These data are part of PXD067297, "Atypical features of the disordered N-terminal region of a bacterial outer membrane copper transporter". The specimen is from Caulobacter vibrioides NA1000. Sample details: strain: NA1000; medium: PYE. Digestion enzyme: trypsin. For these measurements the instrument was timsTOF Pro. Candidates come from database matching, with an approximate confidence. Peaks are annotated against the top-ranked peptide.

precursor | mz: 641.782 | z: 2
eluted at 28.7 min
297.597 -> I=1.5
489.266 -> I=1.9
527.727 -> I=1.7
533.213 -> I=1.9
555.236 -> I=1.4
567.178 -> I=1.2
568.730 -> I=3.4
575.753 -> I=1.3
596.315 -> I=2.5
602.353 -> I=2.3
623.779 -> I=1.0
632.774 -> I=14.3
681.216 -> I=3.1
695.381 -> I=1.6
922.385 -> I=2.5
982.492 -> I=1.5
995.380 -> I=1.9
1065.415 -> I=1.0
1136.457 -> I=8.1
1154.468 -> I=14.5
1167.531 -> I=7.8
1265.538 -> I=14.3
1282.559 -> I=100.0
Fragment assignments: y(5) (489.266) | y(6) (602.353) | y(10)++ (527.727) | y(11) (1167.531) | b(6) (681.216) | b(10) (1065.415) | b(11) (1136.457) | y(9)-H2O (922.385) | y(11)-NH3++ (575.753) | prec-H2O++ (632.774) | prec (1282.559)
Peptide call: DLNANDLEAAAK with a calcium ion in place of two protons (+37.947 Da); the site is not settled (weak, 45%); or DLNANDIEAAAK plus a calcium ion in place of two protons (+37.947 Da), site not determined (weak, 45%)
Leucine and isoleucine cannot be told apart here.
Observed mass: 1281.549 Da